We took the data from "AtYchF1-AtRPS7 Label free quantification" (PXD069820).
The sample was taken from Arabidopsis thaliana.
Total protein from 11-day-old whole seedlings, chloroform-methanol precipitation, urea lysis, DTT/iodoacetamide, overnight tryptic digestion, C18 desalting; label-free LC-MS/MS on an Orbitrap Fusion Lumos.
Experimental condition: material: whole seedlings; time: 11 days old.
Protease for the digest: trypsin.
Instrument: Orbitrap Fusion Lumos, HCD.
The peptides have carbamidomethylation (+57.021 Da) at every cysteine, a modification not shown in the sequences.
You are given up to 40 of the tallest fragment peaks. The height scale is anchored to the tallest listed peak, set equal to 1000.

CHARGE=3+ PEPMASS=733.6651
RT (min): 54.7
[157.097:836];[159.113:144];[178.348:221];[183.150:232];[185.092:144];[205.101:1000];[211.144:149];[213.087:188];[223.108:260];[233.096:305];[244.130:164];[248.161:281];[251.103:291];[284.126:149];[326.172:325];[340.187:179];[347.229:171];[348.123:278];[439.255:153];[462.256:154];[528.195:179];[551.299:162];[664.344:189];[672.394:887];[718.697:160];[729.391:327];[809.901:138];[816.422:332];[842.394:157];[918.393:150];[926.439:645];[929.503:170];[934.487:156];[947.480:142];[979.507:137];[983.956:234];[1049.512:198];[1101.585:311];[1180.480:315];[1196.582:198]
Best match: TMDPADEDKFDFDPLDVTK
How sure: confident, 99%
Modifications: none
Formula: C96H143N21O36S
Calculated mass: 2197.9725 Da
Mass error: +0.4 ppm
Matched intensity: 57%
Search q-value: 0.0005
Specificity: one end was not made by the enzyme
Order not fixed by the main ion series: T1-M2, P4-A5, D6-K9, F12-D13, P14-L15, T18-K19
Interpreted peaks: 205.101 a2, 672.394 y6, 926.439 y16++, 326.172 int(DPL), 233.096 b2, 248.161 y2, 348.123 b3, 983.956 y17++, 183.150 int(PL-CO), 1049.512 y9, 1196.582 y10, 213.087 int(DP), 528.195 int(PADED), 347.229 y3, 244.130 int(DK), 842.394 y14++, 934.487 y8, 462.256 y4, 211.144 int(PL), 284.126 int(DPA), 185.092 int(DP-CO)